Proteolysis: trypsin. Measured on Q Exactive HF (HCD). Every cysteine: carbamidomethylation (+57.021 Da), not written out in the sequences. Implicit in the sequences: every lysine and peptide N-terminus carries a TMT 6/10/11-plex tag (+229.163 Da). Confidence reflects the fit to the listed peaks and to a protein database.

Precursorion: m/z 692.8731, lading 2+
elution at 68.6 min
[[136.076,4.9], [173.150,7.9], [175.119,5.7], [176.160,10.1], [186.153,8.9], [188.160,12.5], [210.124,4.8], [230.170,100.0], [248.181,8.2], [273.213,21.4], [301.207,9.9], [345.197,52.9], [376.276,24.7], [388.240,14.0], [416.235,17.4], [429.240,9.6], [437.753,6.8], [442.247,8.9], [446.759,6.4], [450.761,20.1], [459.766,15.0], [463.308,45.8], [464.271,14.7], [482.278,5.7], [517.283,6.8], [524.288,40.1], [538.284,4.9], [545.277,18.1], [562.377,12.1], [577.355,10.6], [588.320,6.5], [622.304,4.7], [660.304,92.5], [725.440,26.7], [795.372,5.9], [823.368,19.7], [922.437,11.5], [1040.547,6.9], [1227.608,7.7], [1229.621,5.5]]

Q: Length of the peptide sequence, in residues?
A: Residue count: 8.

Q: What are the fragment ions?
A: [(136.08, "immonium Y"), (230.17, "whole tag"), (345.20, "b1"), (376.28, "y1"), (388.24, "a2"), (416.24, "b2"), (463.31, "y2"), (517.28, "a3"), (545.28, "b3"), (562.38, "y3"), (660.30, "b4"), (725.44, "y4"), (795.37, "a5"), (823.37, "b5"), (922.44, "b6"), (1040.55, "y7")]

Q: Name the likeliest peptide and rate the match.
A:
1) DAEDYVSK (firm, 99%)

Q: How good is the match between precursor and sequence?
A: The calculated m/z is 692.8717, so the error is +2.1 ppm.

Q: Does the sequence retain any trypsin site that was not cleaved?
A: No missed cleavages.